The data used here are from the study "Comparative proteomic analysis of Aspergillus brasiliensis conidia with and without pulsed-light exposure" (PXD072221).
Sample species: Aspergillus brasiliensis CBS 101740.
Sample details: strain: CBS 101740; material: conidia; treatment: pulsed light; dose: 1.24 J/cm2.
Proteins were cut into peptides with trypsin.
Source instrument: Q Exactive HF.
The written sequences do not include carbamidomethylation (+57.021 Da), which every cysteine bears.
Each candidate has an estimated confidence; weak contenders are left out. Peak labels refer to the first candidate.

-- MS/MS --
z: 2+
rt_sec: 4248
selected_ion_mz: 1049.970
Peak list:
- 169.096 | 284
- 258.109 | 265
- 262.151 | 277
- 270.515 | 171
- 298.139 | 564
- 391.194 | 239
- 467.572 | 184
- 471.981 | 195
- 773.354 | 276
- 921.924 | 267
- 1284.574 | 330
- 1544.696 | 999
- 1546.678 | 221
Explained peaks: y13 1544.696 | internal-PAE 298.139 | y11 1284.574 | internal-PA 169.096 | y2 262.151 | b2 258.109 | y3 391.194
Sequence: EQPAEPYGDEAFQFVESR
Posterior probability: 90%
Modified residues: none
Formula: C93H131N23O33
Monoisotopic mass: 2097.9280 Da
Bonds covered: 5 of 17
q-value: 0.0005
Protein: Probable endonuclease LCL3 (ASPBRDRAFT_124683, A0A1L9ULF2)
Organism: Aspergillus brasiliensis
Residues whose order the peaks leave open: E1-Q2, P3-E5, P6-Y7, G8-V15, S17-R18